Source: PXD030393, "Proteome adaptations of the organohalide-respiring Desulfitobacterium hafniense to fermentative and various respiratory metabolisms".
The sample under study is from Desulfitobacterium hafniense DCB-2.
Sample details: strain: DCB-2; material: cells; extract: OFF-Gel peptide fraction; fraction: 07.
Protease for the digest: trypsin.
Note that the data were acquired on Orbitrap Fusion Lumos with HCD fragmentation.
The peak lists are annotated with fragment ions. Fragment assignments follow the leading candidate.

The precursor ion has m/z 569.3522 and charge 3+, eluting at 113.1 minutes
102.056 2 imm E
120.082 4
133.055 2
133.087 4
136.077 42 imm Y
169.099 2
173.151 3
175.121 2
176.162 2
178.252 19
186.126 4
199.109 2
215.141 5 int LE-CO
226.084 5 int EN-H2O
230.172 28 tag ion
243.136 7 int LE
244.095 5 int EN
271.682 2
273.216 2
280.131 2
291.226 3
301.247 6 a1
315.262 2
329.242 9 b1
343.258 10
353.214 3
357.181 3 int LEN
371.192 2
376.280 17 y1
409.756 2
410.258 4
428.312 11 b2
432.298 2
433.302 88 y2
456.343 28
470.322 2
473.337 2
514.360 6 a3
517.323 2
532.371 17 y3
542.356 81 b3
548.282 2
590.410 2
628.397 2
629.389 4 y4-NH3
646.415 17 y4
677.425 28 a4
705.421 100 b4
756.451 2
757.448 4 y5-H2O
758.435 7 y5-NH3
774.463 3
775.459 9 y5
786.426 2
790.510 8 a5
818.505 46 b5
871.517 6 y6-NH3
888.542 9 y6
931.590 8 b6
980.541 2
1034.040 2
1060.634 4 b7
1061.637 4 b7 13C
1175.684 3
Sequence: [+229.1629]-VVNYILENVGK[+229.1629]
Confidence: very high
Alternatives: n/a
Mods: a TMT 6/10/11-plex tag on the N-terminus and a TMT 6/10/11-plex tag on K11
Calculated monoisotopic mass: 1705.0180 Da
Precursor error: +9.8 ppm
Share of listed intensity explained: 82%
Bonds covered: 10 of 10
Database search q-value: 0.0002
From protein: ATPase (Dhaf_4874, B8G0D2)
Residues the ladder does not order: none